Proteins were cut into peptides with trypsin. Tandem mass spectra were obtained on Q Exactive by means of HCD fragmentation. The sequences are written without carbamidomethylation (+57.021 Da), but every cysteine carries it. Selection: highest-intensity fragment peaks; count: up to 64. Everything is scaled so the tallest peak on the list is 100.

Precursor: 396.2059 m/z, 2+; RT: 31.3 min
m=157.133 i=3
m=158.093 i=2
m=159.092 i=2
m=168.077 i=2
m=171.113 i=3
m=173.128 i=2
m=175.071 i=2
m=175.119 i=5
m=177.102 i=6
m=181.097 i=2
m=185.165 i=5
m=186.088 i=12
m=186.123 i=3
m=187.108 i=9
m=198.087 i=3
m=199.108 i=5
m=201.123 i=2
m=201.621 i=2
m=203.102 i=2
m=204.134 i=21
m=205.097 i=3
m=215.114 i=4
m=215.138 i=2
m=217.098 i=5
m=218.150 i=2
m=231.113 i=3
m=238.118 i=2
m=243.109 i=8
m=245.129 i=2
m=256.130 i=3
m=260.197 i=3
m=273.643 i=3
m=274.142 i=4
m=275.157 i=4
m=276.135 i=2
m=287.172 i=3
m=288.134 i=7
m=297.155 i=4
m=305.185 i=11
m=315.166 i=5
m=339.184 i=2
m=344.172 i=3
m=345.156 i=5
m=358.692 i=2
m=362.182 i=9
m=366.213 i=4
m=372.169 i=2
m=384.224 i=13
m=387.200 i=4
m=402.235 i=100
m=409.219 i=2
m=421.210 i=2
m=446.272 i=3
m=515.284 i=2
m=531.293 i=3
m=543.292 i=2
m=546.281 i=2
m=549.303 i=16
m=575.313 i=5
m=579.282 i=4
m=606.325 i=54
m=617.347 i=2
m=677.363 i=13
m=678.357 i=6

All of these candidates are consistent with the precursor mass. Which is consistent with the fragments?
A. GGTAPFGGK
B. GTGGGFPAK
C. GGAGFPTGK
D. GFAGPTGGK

Option C.

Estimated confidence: near certain
Assignments:
m/z 158.093: a3
m/z 168.077: b3-H2O
m/z 171.113: int. PT-CO
m/z 177.102: int. GF-CO
m/z 181.097: int. PT-H2O
m/z 186.088: b3
m/z 186.123: y2-H2O
m/z 187.108: y2-NH3
m/z 199.108: int. PT
m/z 201.621: y4²⁺
m/z 204.134: y2
m/z 205.097: int. GF
m/z 215.114: a4
m/z 238.118: int. PTG-H2O
m/z 243.109: b4
m/z 245.129: int. FP
m/z 256.130: int. PTG
m/z 275.157: y5²⁺
m/z 276.135: int. AGF
m/z 287.172: y3-H2O
m/z 305.185: y3
m/z 339.184: y7²⁺
m/z 358.692: y8-H2O²⁺
m/z 372.169: b5-H2O
m/z 384.224: y4-H2O
m/z 387.200: precursor-H2O²⁺
m/z 402.235: y4
m/z 531.293: y5-H2O
m/z 549.303: y5
m/z 606.325: y6
m/z 677.363: y7